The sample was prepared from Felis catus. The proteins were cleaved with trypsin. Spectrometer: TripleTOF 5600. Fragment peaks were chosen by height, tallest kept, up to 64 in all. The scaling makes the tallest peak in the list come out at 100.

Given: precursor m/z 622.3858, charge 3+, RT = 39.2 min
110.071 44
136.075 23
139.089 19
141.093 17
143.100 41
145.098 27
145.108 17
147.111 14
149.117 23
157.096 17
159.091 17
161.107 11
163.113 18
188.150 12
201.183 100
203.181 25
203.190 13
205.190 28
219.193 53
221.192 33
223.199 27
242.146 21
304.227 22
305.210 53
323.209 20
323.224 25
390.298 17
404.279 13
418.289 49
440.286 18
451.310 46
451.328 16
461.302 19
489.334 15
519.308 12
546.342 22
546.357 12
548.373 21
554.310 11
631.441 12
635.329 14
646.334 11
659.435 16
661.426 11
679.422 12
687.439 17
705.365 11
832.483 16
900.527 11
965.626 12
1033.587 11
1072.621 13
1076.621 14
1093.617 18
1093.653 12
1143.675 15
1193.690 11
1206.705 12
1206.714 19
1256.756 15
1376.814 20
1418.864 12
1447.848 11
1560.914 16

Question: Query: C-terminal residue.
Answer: Lysine, K.

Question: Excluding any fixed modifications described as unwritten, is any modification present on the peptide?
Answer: Yes. To be listed: an iTRAQ 8-plex tag on the N-terminus and an iTRAQ 8-plex tag on K11.

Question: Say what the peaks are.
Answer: 242.146 internal AGI | 305.210 cleaved tag | 390.298 a1 | 418.289 b1 | 451.310 y1 | 489.334 b2 | 546.357 b3 | 548.373 y2 | 631.441 a4 | 659.435 b4 | 687.439 y3-17 | 1076.621 y6-17 | 1093.653 y6 | 1143.675 b8-18 | 1206.714 y7 | 1376.814 y9 | 1447.848 y10

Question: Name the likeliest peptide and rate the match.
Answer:
- [+304.2054]-LAGIINFQRPK[+304.2054] (prob. 0.99)

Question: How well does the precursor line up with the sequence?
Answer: The m/z calculates to 622.3909, so the error is -8.2 ppm.

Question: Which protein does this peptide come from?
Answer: PCI domain-containing protein (PSMD12, A0ABI8A307), residues 491 to 501.

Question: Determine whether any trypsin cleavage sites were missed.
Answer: No missed sites.